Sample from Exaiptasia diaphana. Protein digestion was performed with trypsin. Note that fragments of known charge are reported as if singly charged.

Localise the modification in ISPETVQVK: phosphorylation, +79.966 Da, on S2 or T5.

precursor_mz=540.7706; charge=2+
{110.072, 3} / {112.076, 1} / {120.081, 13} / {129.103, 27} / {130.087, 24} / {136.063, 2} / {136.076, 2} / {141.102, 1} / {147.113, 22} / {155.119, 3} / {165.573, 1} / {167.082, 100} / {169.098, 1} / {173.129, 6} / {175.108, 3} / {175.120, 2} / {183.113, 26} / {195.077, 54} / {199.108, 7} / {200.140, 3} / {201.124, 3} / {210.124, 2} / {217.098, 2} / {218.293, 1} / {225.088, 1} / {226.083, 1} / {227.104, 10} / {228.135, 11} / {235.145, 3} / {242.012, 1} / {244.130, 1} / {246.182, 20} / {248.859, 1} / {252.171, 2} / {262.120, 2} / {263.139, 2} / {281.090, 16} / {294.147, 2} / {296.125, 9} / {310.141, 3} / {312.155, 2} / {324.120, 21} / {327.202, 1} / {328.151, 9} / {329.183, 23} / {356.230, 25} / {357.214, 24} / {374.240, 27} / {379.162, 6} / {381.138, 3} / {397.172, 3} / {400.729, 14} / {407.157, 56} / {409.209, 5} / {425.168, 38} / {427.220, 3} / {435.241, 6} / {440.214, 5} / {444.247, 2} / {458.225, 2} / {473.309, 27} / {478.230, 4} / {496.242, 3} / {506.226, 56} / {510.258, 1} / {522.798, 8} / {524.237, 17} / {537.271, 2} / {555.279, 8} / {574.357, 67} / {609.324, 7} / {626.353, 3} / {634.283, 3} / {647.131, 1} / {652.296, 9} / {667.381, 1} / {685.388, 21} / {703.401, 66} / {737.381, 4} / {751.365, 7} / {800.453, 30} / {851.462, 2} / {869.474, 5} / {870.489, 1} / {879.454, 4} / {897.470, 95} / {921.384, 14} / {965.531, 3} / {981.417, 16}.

The site turns out to be S2: IS[Phospho]PETVQVK. Judged by y5 at 574.357, y6 at 703.401 and y7 at 800.453, the fit is to S2 and not to T5.

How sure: very strong, 99%
Fragment annotation: y5 574.36, y6 703.40, y7 800.45, y1-H2O 129.10, y3 374.24, y4 473.31, b2-H3PO4 183.11, y3-H2O 356.23, y3-NH3 357.21, y1-NH3 130.09, TVQ internal 329.18, y1 147.11, y6-H2O 685.39, y2 246.18, b2 281.09, y7²⁺ 400.73, PET internal 328.15, PETVQ internal 555.28, b6-H3PO4 609.32, y8-H3PO4²⁺ 435.24, b4-H3PO4 409.21, y8-H3PO4 869.47, b7-H3PO4 737.38, PETV internal 427.22, PET-H2O internal 310.14, ETVQ internal 458.23, b5-H3PO4 510.26, VQV internal 327.20